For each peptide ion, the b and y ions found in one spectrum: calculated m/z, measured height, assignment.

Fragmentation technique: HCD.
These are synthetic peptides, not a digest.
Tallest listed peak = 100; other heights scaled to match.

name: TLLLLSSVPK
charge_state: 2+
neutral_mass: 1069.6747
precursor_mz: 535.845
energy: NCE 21
mz: [147.113, 215.139, 244.166, 328.223, 343.234, 428.779, 430.266, 441.307, 485.321, 517.298, 554.391, 630.382, 641.423, 743.466, 827.524, 856.550]
intensity: [2, 80, 28, 42, 3, 20, 7, 18, 3, 28, 9, 49, 3, 58, 3, 100]
annotation: ["y1", "b2", "y2", "b3", "y3", "y8++", "y4", "b4", "y9++", "y5", "b5", "y6", "b6", "y7", "b8", "y8"]

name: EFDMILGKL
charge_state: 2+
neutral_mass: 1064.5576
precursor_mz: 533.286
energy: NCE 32
mz: [132.102, 260.197, 277.118, 317.218, 392.145, 430.302, 523.186, 543.386, 674.427, 789.454, 936.522]
intensity: [16, 38, 7, 100, 19, 100, 5, 42, 20, 44, 5]
annotation: ["y1", "y2", "b2", "y3", "b3", "y4", "b4", "y5", "y6", "y7", "y8"]

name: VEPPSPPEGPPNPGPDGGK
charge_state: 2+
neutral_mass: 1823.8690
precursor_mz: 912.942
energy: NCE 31
mz: [147.113, 229.118, 261.156, 473.235, 530.257, 609.791, 627.310, 658.318, 701.833, 741.353, 750.360, 798.886, 838.405, 935.458, 992.480, 1218.575, 1315.628, 1402.660, 1499.713]
intensity: [1, 3, 6, 5, 2, 2, 19, 25, 2, 2, 4, 100, 1, 5, 5, 4, 12, 2, 3]
annotation: ["y1", "b2", "y3", "y5", "y6", "y13++", "y7", "y14++", "y15++", "y8", "y16++", "y17++", "y9", "y10", "y11", "y13", "y14", "y15", "y16"]

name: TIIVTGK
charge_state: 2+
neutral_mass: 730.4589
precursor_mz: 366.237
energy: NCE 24
mz: [147.113, 204.134, 215.139, 259.171, 305.182, 328.223, 404.250, 517.334, 630.419]
intensity: [3, 9, 23, 2, 33, 1, 20, 100, 5]
annotation: ["y1", "y2", "b2", "y5++", "y3", "b3", "y4", "y5", "y6"]

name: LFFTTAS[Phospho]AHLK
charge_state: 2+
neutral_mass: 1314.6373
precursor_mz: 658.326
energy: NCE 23
mz: [147.113, 260.197, 261.160, 397.256, 408.228, 454.716, 468.293, 509.276, 528.250, 601.784, 610.324, 635.291, 681.361, 706.328, 807.376, 908.424, 1055.492, 1169.539]
intensity: [9, 6, 90, 7, 23, 3, 4, 13, 100, 26, 6, 24, 3, 28, 34, 64, 90, 9]
annotation: ["y1", "y2", "b2", "y3", "b3", "y8++", "y4", "b4", "y9++", "y10++", "b5", "y5", "b6", "y6", "y7", "y8", "y9", "b10"]